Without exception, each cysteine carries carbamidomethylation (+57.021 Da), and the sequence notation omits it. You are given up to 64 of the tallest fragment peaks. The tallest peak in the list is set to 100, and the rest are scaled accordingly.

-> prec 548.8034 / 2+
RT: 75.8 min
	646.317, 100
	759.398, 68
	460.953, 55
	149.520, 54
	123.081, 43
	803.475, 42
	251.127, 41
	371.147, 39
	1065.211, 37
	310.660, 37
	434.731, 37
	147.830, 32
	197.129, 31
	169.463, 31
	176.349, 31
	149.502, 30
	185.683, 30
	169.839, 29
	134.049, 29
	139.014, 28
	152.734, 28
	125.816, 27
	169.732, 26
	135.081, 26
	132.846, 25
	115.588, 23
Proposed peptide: (pyro)-QLLLNDLER 0.90
Error: -0.2 ppm
Share of listed intensity explained: 20%
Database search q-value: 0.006
Observed mass: 1095.592 Da
Annotation: y5 = 646.317; y6 = 759.398; a2 = 197.129

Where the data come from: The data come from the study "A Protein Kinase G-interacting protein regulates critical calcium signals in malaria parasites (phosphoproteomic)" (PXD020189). Source species: Plasmodium berghei ANKA. Sample conditions: strain: ANKA. Peptides were produced with trypsin as the protease. Measured on Orbitrap Fusion Lumos.